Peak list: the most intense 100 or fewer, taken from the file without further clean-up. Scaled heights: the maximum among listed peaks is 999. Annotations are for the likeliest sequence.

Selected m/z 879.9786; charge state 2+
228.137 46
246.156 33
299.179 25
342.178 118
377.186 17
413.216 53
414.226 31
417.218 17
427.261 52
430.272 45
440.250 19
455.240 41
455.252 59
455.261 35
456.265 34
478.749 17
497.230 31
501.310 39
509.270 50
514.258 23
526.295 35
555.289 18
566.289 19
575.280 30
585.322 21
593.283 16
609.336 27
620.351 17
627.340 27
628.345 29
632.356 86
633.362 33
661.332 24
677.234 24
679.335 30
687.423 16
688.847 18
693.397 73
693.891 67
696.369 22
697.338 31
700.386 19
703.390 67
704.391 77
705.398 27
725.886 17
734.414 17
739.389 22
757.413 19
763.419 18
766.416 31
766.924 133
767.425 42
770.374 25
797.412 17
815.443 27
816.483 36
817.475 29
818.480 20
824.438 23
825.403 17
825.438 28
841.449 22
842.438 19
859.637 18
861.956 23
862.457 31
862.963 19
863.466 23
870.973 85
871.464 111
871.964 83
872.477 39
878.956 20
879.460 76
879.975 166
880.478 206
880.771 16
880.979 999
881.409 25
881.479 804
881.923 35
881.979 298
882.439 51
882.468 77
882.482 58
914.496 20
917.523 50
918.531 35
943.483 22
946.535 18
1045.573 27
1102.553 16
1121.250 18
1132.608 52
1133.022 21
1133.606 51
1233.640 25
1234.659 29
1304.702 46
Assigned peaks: 228.137 is b2; 246.156 is y2; 342.178 is b3; 413.216 is NNLA internal; 417.218 is TLAM internal; 430.272 is y4; 455.261 is b4; 501.310 is y5; 509.270 is b5-NH3; 526.295 is b5; 609.336 is b6-H2O; 627.340 is b6; 632.356 is y6; 633.362 is y6 13C; 696.369 is b7-H2O; 697.338 is b7-NH3; 700.386 is y14-H2O 2+; 703.390 is y7; 757.413 is y15-H2O 2+; 766.416 is y15 2+; 816.483 is y8; 824.438 is b8-H2O; 825.403 is b8-NH3; 842.438 is b8; 870.973 is p-H2O 2+; 871.464 is p-NH3 2+; 871.964 is p-NH3 2+ 13C; 879.975 is p 2+; 880.478 is p 2+ 13C; 917.523 is y9; 918.531 is y9 13C; 943.483 is b9; 1045.573 is y10; 1132.608 is y11; 1133.606 is y11 13C; 1233.640 is y12; 1304.702 is y13
Top hit: INNLATSQTLAMAALAR [99%]
PTMs: none | Formula: C74H131N23O24S | Calculated monoisotopic mass: 1757.9458 Da | Explained intensity: 32% | Cleavages seen: 13 of 16 | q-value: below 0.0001 | Stretches of unproven order: I1-N2, A14-L15, A16-R17

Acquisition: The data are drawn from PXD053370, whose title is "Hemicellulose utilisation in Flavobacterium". The analysed material came from Flavobacterium sp. F52. Sample conditions: strain: DSM2064 (UW101); material: whole cells; medium: minimal A medium with xyloglucan. For digestion, trypsin was used. Instrument: Orbitrap Fusion.